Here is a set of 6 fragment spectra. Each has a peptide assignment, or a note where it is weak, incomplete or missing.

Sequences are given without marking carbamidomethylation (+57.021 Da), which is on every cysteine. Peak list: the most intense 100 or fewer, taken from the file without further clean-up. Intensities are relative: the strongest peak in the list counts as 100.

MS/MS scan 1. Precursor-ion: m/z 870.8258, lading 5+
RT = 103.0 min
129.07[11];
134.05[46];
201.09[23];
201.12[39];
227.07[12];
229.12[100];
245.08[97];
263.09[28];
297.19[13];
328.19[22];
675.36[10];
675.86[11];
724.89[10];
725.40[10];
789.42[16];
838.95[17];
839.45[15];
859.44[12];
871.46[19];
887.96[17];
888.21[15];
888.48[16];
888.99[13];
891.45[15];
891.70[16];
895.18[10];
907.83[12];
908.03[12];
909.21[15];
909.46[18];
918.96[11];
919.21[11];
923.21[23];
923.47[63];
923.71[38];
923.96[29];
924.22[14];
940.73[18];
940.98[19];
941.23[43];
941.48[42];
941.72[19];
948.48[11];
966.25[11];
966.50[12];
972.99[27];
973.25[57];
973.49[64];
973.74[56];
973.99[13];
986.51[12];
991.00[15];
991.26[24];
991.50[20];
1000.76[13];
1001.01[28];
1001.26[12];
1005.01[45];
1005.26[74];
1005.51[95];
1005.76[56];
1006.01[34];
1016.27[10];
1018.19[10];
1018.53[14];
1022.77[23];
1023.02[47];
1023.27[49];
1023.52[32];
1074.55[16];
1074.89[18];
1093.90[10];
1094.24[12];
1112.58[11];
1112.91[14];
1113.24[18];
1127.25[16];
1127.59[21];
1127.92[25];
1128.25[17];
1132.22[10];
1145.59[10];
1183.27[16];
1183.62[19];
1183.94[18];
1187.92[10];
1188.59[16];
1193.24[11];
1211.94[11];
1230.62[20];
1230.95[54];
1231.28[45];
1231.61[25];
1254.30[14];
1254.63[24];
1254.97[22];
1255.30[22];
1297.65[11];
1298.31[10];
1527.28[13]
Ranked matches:
#1 DLVPAKQANVRCPQVVIQFYEERLTWHTPAPDEAGAED | 0.90
Chemical formula: C192H293N53O61S
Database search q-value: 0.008
Annotation: y1 134.05, a2 201.12, b2 229.12, y2-H2O 245.08, y2 263.09, int(PAK) 297.19, b3 328.19, b14^2 789.42, b15^2 838.95, b15^2 M+1 839.45, b16^2 888.48, b28^3 1127.25, b28^3 M+1 1127.59, b28^3 M+2 1127.92, b28^3 M+3 1128.25, b30^3 1183.27

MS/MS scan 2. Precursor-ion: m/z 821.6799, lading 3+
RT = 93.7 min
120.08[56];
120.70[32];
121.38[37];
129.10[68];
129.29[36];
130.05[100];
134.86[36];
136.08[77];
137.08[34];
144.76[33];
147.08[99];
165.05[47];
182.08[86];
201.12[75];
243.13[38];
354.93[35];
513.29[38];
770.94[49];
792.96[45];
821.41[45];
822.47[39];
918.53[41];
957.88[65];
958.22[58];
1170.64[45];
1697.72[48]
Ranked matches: not identified

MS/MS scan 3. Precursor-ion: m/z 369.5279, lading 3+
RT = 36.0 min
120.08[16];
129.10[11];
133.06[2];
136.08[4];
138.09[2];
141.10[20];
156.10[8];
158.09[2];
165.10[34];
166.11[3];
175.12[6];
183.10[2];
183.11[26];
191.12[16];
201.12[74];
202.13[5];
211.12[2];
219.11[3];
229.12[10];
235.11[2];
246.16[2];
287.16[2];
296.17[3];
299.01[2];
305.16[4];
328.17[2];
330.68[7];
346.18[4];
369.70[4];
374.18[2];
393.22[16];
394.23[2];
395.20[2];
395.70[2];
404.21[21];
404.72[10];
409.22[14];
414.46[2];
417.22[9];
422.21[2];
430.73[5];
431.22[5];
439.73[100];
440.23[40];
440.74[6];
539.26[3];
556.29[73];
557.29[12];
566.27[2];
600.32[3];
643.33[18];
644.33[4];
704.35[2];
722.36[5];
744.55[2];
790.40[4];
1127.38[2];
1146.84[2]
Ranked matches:
#1 DIAFSRAGGGR | 0.99
Chemical formula: C46H75N17O15
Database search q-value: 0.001
Annotation: imm F 120.08, y1-NH3 158.09, y1 175.12, int(AF-CO) 191.12, a2 201.12, a2 M+1 202.13, int(AF) 219.11, b2 229.12, int(FS) 235.11, y6^2 287.16, y7^2 330.68, y4 346.18, y8-H2O^2 395.20, y8-NH3^2 395.70, y8^2 404.21, y8^2 M+1 404.72, y5 417.22, y9-H2O^2 430.73, y9-NH3^2 431.22, y9^2 439.73, y9^2 M+1 440.23, y9^2 M+2 440.74, y7-NH3 643.33, y7-NH3 M+1 644.33, y8-NH3 790.40

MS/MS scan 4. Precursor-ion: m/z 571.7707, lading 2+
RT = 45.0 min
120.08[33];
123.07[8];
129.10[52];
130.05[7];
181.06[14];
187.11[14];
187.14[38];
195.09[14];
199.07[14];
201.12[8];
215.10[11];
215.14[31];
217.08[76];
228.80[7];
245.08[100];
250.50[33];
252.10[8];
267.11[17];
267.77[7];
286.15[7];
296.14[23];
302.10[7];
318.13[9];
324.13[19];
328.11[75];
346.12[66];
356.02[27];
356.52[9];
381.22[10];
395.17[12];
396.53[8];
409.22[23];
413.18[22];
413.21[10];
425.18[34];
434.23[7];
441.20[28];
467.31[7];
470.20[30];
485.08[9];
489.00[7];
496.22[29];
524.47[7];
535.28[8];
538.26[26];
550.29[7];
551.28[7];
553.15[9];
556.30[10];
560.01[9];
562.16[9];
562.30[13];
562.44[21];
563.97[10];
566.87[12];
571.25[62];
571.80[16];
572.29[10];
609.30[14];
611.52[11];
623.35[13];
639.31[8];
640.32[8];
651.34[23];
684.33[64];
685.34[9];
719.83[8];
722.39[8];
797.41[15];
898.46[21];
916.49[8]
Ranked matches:
#1 DETLITGHEAG | 0.95
Chemical formula: C47H75N13O20
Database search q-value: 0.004
Annotation: a2 217.08, b2 245.08, int(TGH) 296.14, a3 318.13, int(GHE) 324.13, b3-H2O 328.11, b3 346.12, y4-H2O 395.17, int(ITGH) 409.22, y4 413.18, int(TGHE) 425.18, b4-H2O 441.20, y5 470.20, y7 684.33, y7 M+1 685.34, y8 797.41, y9 898.46

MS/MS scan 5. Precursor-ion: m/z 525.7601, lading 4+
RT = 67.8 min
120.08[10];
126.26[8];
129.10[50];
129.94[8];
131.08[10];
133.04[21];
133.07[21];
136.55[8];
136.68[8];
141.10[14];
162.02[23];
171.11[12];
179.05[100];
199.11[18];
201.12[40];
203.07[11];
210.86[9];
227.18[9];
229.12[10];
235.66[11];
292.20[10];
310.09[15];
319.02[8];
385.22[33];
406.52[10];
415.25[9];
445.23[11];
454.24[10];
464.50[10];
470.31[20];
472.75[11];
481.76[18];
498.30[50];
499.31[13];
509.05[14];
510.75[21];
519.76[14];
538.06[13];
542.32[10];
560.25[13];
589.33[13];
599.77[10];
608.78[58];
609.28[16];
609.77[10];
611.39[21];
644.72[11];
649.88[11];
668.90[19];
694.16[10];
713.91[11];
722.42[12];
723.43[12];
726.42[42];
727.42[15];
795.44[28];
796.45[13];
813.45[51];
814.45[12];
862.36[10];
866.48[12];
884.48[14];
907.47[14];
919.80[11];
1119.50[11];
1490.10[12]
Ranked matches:
#1 DLRILDSAPTGVKHEGTMC | 0.99
Chemical formula: C87H146N26O30S2
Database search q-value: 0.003
Annotation: imm C(cam) 133.04, int(PT-CO) 171.11, y1 179.05, int(PT) 199.11, a2 201.12, int(DS) 203.07, int(IL) 227.18, b2 229.12, y2 310.09, b3 385.22, a4 470.31, b4 498.30, b4 M+1 499.31, y10^2 560.25, y11-H2O^2 599.77, y11^2 608.78, y11^2 M+1 609.28, b5 611.39, b6 726.42, b6 M+1 727.42, b7-H2O 795.44, b7-H2O M+1 796.45, b7 813.45, b7 M+1 814.45, y7 862.36, b8-H2O 866.48, b8 884.48, y10 1119.50

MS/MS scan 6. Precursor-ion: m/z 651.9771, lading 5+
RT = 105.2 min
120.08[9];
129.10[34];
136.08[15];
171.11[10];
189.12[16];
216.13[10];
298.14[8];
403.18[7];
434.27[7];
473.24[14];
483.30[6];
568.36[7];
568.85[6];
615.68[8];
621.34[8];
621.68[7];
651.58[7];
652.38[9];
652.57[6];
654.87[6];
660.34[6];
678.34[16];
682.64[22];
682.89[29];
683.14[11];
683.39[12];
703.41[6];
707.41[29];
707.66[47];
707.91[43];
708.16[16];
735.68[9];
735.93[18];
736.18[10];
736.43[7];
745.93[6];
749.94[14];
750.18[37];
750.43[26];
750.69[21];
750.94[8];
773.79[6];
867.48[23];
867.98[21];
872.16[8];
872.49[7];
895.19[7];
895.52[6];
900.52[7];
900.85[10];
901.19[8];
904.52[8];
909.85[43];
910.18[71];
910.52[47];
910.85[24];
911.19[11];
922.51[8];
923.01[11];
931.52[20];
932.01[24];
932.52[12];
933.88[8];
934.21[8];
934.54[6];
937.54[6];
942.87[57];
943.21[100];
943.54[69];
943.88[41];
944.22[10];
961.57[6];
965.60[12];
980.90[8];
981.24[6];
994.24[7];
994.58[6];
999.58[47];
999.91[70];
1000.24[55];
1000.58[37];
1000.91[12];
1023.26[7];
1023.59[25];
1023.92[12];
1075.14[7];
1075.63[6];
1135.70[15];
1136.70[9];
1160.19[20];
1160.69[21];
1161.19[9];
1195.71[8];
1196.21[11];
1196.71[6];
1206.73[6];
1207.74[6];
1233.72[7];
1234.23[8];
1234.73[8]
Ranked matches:
#1 DSISKFPAYERVVLKQPGFVRPVIVLGAVA | 0.90
Chemical formula: C153H247N39O39
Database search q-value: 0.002
Annotation: imm F 120.08, imm Y 136.08, y2-H2O 171.11, y2 189.12, b3-H2O 298.14, b4 403.18, b16^3 621.34, b16^3 M+1 621.68, b6-H2O 660.34, b6 678.34, b15^2 867.48, b15^2 M+1 867.98, b23^3 872.16, b23^3 M+1 872.49, b24^3 909.85, b24^3 M+1 910.18, b24^3 M+2 910.52, b24^3 M+3 910.85, b16-H2O^2 922.51, b16-NH3^2 923.01, b16^2 931.52, b16^2 M+1 932.01, b16^2 M+2 932.52, b25^3 942.87, b25^3 M+1 943.21, b25^3 M+2 943.54, b25^3 M+3 943.88, y27^3 980.90, y27^3 M+1 981.24, b27^3 999.58, b27^3 M+1 999.91, b27^3 M+2 1000.24, b27^3 M+3 1000.58, b28^3 1023.26

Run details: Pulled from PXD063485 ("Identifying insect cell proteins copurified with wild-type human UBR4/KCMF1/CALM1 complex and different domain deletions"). The biological material was derived from Trichoplusia ni. Conditions of this sample: strain: High Five cells; material: purified recombinant human UBR4/KCMF1/CALM1 complex with copurified insect proteins; extract: HisTrap affinity and size-exclusion purification. Protein digestion was performed with Asp-N. The peptide ions were fragmented by HCD; the mass spectrometer was Orbitrap Exploris 480.